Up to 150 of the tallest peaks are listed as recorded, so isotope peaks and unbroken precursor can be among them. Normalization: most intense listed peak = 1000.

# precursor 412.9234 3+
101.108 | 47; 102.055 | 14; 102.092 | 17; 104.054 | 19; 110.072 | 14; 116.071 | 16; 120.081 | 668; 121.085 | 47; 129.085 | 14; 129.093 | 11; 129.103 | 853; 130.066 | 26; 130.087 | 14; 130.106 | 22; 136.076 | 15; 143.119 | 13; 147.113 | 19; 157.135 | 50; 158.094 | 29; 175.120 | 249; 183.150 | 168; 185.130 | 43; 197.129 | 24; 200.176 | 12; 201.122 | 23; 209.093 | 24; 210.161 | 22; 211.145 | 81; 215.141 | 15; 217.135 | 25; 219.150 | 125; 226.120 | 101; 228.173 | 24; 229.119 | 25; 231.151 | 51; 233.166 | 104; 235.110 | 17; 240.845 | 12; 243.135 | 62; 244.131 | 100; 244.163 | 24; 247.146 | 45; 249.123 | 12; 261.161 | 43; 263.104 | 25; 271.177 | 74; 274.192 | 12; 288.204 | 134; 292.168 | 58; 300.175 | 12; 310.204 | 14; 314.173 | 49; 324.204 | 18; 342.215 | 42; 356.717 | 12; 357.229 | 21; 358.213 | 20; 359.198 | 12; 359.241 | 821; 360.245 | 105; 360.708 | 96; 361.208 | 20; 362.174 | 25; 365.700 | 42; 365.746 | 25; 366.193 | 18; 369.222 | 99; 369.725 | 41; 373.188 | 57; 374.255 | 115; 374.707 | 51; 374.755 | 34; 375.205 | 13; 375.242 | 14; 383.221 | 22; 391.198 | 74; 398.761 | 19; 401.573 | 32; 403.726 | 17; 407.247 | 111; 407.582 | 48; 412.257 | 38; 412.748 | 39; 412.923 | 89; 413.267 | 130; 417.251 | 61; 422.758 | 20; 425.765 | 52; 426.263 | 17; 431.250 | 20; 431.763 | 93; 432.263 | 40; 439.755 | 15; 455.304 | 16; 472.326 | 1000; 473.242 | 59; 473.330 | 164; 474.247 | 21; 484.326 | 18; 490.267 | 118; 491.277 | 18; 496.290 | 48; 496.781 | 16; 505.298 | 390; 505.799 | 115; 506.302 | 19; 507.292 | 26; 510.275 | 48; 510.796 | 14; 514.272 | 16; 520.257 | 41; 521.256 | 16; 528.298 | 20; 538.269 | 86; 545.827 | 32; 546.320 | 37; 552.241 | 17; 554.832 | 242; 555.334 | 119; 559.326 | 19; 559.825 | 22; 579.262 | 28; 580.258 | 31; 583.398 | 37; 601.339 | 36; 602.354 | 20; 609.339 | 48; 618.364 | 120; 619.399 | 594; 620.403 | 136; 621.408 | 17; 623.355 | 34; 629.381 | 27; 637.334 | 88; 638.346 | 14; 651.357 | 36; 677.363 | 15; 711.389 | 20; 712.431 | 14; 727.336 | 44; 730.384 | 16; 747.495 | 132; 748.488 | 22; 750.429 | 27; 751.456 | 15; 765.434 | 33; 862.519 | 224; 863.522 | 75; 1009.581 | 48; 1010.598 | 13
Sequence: KVFDKFLAIR (near certain)
PTMs: none | Precursor error: +7.5 ppm | Explained intensity: 68% | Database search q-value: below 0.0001
Identified fragments: 175.120 y_1 | 288.204 y_2 | 359.241 y_3 | 472.326 y_4 | 619.399 y_5 | 310.204 y_5 2+ | 747.495 y_6 | 862.519 y_7 | 431.763 y_7 2+ | 1009.581 y_8 | 505.298 y_8 2+ | 554.832 y_9 2+ | 228.173 b_2 | 375.242 b_3 | 490.267 b_4 | 618.364 b_5 | 765.434 b_6 | 383.221 b_6 2+ | 158.094 y_1-NH3 | 271.177 y_2-NH3 | 342.215 y_3-NH3 | 455.304 y_4-NH3 | 422.758 y_7-H2O 2+ | 496.290 y_8-H2O 2+ | 496.781 y_8-NH3 2+ | 545.827 y_9-H2O 2+ | 546.320 y_9-NH3 2+ | 210.161 b_2-H2O | 211.145 b_2-NH3 | 357.229 b_3-H2O | 358.213 b_3-NH3 | 473.242 b_4-NH3 | 601.339 b_5-NH3 | 374.707 b_6-NH3 2+ | 431.250 b_7-NH3 2+ | 101.108 a_1 | 200.176 a_2 | 407.247 prec-NH3 3+ | 412.923 prec 3+ | 157.135 int(LA-CO) | 185.130 int(LA) | 219.150 int(VF-CO) | 233.166 int(FL-CO) | 235.110 int(FD-CO) | 244.131 int(DK) | 247.146 int(VF) | 261.161 int(FL) | 263.104 int(FD) | 362.174 int(VFD) | 391.198 int(FDK) | 538.269 int(FDKF) | 120.081 imm. F | 121.085 imm. F isotope | 360.245 y_3 isotope | 375.205 b_6-NH3 2+ isotope | 407.582 prec-NH3 3+ isotope | 432.263 y_7 2+ isotope | 473.330 y_4 isotope | 474.247 b_4-NH3 isotope | 505.799 y_8 2+ isotope | 506.302 y_8 2+ 2nd isotope | 555.334 y_9 2+ isotope | 620.403 y_5 isotope | 621.408 y_5 2nd isotope | 863.522 y_7 isotope

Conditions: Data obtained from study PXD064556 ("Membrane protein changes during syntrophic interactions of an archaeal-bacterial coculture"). Species in the dataset: Nitratidesulfovibrio vulgaris str. Hildenborough and Methanococcus maripaludis S2. Recorded for this sample: material: whole cells; medium: CCMA medium, anaerobic, 37 °C; time: stationary phase. Cleavage enzyme: trypsin. Instrument: Orbitrap Exploris 480 (fragmentation by HCD).